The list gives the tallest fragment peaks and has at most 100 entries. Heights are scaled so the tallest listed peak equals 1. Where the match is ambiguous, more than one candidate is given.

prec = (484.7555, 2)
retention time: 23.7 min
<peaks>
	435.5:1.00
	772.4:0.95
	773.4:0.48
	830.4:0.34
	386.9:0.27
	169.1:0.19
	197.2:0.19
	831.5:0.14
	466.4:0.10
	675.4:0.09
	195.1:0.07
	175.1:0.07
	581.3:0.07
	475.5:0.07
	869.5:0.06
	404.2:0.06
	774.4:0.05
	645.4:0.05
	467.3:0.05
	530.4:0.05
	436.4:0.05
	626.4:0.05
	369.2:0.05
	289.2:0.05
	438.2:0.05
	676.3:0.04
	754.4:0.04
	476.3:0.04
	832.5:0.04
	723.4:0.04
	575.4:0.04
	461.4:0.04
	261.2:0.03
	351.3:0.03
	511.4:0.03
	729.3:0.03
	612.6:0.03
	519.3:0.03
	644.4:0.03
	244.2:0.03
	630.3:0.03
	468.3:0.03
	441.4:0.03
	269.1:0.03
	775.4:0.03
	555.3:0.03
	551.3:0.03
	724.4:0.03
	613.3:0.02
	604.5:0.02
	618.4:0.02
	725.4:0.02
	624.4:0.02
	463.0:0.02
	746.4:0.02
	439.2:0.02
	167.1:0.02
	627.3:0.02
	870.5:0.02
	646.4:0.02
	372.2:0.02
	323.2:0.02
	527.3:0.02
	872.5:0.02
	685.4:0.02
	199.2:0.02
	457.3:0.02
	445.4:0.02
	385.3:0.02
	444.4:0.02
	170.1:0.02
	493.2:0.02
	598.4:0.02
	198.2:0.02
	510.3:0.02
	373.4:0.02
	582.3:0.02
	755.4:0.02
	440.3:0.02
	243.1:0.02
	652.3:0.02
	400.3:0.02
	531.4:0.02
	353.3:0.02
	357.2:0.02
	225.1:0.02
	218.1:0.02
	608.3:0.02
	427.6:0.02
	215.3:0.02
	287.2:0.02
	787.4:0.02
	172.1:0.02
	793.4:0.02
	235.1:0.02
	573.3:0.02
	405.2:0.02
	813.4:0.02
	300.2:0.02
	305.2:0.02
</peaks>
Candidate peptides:
#1 VPPGVDDAAK	99%
Precursor mass error: -1.0 ppm
Share of listed intensity explained: 56%
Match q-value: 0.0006
Observed mass: 967.496 Da
Interpreted peaks: a_2 (169.1), b_2 (197.2), y_3 (289.2), b_4 (351.3), y_8++ (386.9), y_4 (404.2), y_4 iso1 (405.2), y_9++ (435.5), y_5 (519.3), y_6 (618.4), y_7 (675.4), y_7 iso1 (676.3), y_8-H2O (754.4), y_8 (772.4), y_8 iso1 (773.4), y_9 (869.5), y_9 iso1 (870.5)

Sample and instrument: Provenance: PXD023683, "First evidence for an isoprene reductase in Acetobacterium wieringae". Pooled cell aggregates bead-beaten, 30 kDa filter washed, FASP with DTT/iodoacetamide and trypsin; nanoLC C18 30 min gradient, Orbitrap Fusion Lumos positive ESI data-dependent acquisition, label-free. The sample: organism: enrichment culture (Acetobacterium wieringae and Comamonas sp.); material: cells; medium: H2/bicarbonate minimal medium; treatment: no isoprene; time: 10 days. The digest was prepared with trypsin. The instrument in this experiment was Orbitrap Fusion Lumos; ions were fragmented by HCD. Expect fragment mass errors of up to 0.5 m/z.